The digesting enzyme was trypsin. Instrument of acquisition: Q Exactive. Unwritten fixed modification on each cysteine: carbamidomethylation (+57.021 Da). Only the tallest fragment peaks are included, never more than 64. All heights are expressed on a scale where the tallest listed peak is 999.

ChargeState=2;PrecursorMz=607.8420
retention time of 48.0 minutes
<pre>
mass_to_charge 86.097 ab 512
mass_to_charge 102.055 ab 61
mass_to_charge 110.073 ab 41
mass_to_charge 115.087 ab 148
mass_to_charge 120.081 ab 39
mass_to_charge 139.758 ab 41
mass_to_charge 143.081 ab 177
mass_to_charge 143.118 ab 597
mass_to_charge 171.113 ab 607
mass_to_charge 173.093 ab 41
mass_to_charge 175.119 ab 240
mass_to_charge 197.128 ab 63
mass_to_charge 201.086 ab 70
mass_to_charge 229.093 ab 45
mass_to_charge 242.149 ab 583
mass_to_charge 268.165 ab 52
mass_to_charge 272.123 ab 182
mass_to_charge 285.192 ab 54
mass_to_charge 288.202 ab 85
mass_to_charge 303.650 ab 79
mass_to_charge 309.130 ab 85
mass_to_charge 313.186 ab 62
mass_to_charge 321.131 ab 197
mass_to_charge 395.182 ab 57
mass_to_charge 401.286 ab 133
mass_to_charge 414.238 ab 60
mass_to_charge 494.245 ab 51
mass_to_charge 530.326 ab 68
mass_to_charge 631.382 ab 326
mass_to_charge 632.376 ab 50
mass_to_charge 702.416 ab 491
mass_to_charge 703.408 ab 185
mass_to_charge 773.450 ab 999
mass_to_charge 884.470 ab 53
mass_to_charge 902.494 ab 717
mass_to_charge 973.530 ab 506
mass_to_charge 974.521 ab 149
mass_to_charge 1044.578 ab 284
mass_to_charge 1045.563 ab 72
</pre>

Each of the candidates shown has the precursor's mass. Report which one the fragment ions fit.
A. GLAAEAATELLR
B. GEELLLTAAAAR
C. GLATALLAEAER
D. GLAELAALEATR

Candidate A. Number of matched b and y ions: 13 for A, 1 for B, 6 for C and 5 for D.

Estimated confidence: confident, 99%
Fragment assignments:
ion	m/z
y7	773.45
y8	902.49
b2	171.11
a2	143.12
b3	242.15
L/I immonium	86.10
y9	973.53
y6	702.42
y5	631.38
y10	1044.58
y1	175.12
internal-AAE	272.12
internal-AA	143.08
internal-AA-CO	115.09
y3	401.29
y2	288.20
internal-AE	201.09
y4	530.33
b4	313.19
E immonium	102.06
a4	285.19
internal-AT	173.09